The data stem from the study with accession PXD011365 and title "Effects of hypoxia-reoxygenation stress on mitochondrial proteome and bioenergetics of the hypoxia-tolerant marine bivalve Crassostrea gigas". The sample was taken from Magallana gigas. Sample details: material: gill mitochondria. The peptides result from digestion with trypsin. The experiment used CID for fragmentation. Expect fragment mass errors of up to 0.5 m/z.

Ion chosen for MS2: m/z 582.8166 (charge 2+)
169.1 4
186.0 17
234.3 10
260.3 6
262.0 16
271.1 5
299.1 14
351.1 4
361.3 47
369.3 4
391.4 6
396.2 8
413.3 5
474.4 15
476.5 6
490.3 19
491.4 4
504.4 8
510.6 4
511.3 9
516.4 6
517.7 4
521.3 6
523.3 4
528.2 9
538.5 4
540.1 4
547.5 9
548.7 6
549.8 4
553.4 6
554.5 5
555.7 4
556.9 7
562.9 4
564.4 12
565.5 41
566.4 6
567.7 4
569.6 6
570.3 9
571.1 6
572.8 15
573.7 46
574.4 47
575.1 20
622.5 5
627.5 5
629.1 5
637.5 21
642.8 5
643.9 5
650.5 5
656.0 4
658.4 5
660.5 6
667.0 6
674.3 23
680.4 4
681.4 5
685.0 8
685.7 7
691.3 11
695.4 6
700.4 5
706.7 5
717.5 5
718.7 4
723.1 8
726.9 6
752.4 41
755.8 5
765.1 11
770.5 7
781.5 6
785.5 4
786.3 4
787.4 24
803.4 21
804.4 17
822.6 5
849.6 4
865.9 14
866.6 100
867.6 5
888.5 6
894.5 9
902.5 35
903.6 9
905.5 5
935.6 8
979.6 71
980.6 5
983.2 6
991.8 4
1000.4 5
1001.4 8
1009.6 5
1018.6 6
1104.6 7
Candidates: {"ANINDYLTLK": 0.99}
PTMs: none
Formula: C52H85N13O17
Mass error: +0.0 ppm
Bond coverage: 9 of 9
Neutral mass: 1163.619 Da
Residues the ladder does not order: none
Ions assigned: 169.1 -> b2-NH3; 186.0 -> b2; 260.3 -> y2; 299.1 -> b3; 361.3 -> y3; 396.2 -> b4-NH3; 413.3 -> b4; 474.4 -> y4; 490.3 -> y8^2+; 511.3 -> b5-NH3; 528.2 -> b5; 547.5 -> y9^2+; 573.7 -> precursor-H2O^2+; 637.5 -> y5; 674.3 -> b6-NH3; 691.3 -> b6; 752.4 -> y6; 787.4 -> b7-NH3; 866.6 -> y7; 867.6 -> y7 iso1; 888.5 -> b8-NH3; 905.5 -> b8; 979.6 -> y8; 980.6 -> y8 iso1; 1018.6 -> b9